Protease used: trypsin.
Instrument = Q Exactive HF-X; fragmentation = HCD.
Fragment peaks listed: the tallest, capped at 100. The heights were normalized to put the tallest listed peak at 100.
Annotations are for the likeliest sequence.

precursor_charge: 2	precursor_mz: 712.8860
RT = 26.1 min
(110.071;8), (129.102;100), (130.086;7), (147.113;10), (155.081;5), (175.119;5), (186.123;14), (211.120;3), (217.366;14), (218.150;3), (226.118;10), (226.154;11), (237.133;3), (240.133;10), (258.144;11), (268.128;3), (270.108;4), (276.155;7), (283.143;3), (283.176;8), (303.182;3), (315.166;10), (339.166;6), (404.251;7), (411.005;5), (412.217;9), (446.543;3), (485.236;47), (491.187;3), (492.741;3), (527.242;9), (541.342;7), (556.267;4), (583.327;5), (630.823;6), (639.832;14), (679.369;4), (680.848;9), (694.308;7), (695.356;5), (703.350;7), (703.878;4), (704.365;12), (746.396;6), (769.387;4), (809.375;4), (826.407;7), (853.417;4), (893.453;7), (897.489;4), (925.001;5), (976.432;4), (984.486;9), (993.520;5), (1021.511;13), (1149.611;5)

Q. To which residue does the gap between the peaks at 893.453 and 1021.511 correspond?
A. The gap is 128.058, which matches glutamine (Q), residue mass 128.059.

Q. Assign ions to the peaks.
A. y1-H2O at 129.102, y1-NH3 at 130.086, y1 at 147.113, b2-NH3 at 211.120, y2-H2O at 258.144, y2 at 276.155, y3 at 404.251, b5 at 583.327, b10-H2O++ at 630.823, b10++ at 639.832, y5 at 679.369, prec-H2O++ at 703.878, prec-NH3++ at 704.365, b6 at 746.396, b7 at 893.453, a8 at 993.520, b8 at 1021.511, b9 at 1149.611

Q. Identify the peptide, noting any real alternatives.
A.
1. ARLNQYFQKEK (0.99)

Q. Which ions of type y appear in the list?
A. y1, y2, y3 and y5.

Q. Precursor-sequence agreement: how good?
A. Error in ppm: +0.2 (calculated m/z 712.8859).

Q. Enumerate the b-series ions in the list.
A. b5, b6, b7, b8, b9 and b10.